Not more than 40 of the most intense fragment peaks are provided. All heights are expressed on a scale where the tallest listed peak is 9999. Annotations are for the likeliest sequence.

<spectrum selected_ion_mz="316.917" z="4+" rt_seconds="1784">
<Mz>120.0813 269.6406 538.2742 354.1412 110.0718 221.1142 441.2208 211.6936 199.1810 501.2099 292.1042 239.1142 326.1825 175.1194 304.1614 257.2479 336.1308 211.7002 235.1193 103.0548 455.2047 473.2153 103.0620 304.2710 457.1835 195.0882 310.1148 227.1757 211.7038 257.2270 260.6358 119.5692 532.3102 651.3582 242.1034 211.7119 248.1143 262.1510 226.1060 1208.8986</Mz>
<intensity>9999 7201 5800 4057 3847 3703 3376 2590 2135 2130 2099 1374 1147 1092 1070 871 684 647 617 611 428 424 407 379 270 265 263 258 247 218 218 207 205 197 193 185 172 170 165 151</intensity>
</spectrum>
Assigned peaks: y1+ (175.12); y2+ (304.16); y3+ (441.22); y3++ (221.11); y4+ (538.27); y4++ (269.64); y5+ (651.36); y5++ (326.18); b2+ (239.11); b3+ (354.14); b4+ (501.21); y4-H2O++ (260.64); b3-H2O+ (336.13); b4-H2O++ (242.10); a4+ (473.22); int. LL-CO (199.18); int. LL (227.18); int. PH (235.12); imm H (110.07); imm F (120.08)
Putative IDs:
- HTDFLLPHER | 99%
Calculated mass: 1263.6360 Da
Share of listed intensity explained: 82%
Bond coverage: 8 of 9
Protein: Zinc finger protein 318 (ZNF318, Q5VUA4)
Protein positions: 490-499
Organism: Homo sapiens

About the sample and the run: Sample from Homo sapiens. Experimental condition: strain: U2OS; material: cells; extract: SUMO-modified peptides enriched; method: Q Exactive HF, fractionated; fraction: fraction 3. The peptides come from proteins digested with trypsin. Note that fragmentation was by HCD.